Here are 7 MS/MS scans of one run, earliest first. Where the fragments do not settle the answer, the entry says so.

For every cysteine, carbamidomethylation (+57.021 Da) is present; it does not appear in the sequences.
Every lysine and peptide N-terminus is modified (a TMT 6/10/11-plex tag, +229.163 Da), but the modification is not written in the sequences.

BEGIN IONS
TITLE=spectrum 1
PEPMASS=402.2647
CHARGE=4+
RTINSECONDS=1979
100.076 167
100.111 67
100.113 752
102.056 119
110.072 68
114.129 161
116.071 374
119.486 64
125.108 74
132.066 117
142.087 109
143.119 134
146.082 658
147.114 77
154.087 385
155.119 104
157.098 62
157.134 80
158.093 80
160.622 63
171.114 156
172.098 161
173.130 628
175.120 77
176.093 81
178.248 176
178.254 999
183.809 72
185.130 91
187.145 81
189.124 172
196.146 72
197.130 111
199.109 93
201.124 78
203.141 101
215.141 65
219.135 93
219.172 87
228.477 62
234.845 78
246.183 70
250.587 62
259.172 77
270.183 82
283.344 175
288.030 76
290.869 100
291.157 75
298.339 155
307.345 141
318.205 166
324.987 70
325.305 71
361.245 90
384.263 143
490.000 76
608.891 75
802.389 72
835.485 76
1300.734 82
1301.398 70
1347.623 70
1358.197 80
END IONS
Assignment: no peptide assigned

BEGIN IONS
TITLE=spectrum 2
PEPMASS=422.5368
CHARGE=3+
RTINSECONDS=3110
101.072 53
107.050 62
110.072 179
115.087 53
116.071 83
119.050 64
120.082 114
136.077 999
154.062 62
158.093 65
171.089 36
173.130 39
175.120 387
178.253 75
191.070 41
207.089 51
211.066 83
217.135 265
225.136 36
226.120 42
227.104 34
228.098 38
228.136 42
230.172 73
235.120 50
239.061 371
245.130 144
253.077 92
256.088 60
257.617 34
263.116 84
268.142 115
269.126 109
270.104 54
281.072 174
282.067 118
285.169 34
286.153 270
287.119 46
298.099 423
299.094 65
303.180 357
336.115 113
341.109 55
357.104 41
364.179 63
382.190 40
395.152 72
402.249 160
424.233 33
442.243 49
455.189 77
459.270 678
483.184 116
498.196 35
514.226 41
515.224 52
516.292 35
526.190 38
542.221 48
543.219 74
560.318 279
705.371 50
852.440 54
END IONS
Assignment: no confident match

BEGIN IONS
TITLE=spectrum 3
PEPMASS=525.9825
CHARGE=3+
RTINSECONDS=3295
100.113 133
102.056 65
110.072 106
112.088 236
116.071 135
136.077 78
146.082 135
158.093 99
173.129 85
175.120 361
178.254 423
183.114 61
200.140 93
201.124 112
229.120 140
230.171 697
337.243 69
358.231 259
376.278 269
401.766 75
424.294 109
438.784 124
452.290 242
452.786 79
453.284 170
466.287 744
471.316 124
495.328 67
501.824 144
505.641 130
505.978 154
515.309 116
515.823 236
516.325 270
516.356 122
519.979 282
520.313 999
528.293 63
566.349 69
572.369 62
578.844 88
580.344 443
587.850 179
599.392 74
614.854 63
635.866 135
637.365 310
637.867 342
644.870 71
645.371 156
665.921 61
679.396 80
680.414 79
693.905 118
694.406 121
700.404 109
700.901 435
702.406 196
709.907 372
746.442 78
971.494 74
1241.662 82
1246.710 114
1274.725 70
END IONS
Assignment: unknown

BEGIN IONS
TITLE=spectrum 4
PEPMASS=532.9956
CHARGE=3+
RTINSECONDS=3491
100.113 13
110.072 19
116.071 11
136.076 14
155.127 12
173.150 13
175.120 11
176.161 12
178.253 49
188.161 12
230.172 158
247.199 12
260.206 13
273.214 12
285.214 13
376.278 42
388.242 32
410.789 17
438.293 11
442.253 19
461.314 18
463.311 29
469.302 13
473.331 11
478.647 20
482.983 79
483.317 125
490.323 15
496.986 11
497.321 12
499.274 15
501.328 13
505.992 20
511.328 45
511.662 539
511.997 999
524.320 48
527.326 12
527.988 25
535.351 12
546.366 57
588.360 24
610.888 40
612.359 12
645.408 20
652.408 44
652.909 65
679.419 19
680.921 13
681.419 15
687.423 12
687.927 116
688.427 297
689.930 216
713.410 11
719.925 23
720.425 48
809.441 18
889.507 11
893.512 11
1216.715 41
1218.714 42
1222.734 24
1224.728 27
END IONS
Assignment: M(ox)EGITKSK
Match probability: 90%
Modified residues: oxidation on M1
Error: +7.8 ppm
Protein's organism: Desulfitobacterium hafniense
Stretches of unproven order: G3-I4
Assigned peaks:
mz,ion
511.997,parent-64^3+ isotope
511.662,parent-64^3+
230.172,intact tag
546.366,y(6)^2+
376.278,y(1)
610.888,y(7)^2+
463.311,y(2)
442.253,b(2)-64
461.314,y(4)^2+
410.789,y(3)^2+
499.274,b(3)-64
612.359,b(4)-64
713.410,b(5)-64

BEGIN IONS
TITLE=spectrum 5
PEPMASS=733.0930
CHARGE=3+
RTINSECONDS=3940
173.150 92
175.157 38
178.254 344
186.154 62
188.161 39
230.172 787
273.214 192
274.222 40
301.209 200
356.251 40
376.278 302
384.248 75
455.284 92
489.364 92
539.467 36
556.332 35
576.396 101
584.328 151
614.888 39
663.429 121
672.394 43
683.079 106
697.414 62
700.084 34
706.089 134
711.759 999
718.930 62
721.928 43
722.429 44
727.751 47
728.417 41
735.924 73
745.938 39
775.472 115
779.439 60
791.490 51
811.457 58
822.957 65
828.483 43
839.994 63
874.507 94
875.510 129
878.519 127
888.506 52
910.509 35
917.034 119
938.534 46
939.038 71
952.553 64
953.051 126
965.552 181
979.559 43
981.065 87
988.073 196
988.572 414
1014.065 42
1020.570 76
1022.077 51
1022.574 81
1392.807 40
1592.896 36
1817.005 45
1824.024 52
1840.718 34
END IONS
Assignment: AM(ox)AELNKSSQSSIK
Match probability: 99%
Modified residues: oxidation on M2
Error: +8.1 ppm
Protein's organism: Desulfitobacterium hafniense
Stretches of unproven order: N6-K7
Assigned peaks:
mz,ion
711.759,parent-64^3+
230.172,intact tag
376.278,y(1)
301.209,b(1)
273.214,a(1)
965.552,y(7)
584.328,b(4)-64
875.510,y(12)^2+
878.519,y(6)
663.429,y(4)
775.472,y(10)^2+
576.396,y(3)
455.284,b(3)-64
489.364,y(2)
384.248,b(2)-64
839.994,y(11)^2+
697.414,b(5)-64
718.930,y(9)^2+
811.457,b(6)-64
791.490,y(5)

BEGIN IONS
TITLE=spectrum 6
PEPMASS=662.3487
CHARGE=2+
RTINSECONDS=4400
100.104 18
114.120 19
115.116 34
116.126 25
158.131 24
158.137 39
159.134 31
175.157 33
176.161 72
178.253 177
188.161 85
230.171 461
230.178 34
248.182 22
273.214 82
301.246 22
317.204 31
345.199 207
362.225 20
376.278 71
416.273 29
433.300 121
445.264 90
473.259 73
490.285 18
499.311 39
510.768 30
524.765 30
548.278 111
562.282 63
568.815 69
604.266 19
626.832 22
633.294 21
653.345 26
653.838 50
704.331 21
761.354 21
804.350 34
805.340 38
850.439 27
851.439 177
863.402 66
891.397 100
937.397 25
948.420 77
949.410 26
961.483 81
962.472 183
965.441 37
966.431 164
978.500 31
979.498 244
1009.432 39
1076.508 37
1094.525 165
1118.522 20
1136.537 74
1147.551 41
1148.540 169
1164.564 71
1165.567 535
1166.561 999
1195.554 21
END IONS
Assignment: no reliable match

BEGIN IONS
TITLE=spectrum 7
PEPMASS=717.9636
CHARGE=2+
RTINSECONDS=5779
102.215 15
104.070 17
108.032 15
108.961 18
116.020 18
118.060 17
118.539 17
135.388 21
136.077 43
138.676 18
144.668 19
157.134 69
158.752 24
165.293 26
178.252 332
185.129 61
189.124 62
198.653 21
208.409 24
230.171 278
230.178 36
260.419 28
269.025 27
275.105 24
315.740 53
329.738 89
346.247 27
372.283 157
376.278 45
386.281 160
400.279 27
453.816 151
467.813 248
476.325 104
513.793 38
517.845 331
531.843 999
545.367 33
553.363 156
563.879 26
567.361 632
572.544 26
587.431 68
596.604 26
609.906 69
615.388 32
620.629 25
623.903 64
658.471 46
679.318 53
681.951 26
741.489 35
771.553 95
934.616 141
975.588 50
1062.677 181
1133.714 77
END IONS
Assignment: KALYQALAV
Match probability: 90%
Modified residues: only the fixed ones
Error: +8.0 ppm
Protein's organism: Desulfitobacterium hafniense
Stretches of unproven order: A8-V9
Assigned peaks:
mz,ion
531.843,b(5)^2+
567.361,b(6)^2+
230.171,intact tag
467.813,b(4)^2+
1062.677,b(5)
934.616,b(4)
771.553,b(3)
1133.714,b(6)
157.134,AL-28 internal
587.431,b(1)
623.903,b(7)^2+
189.124,y(2)
185.129,AL internal
658.471,b(2)
136.077,Imm-Y
615.388,b(7)-17^2+

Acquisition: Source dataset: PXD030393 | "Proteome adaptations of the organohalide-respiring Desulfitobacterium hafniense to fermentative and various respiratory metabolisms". Derived from Desulfitobacterium hafniense DCB-2. Sample details: strain: DCB-2; material: cells; extract: OFF-Gel peptide fraction; fraction: 11. Digestion: trypsin. Acquisition: HCD on Orbitrap Fusion Lumos.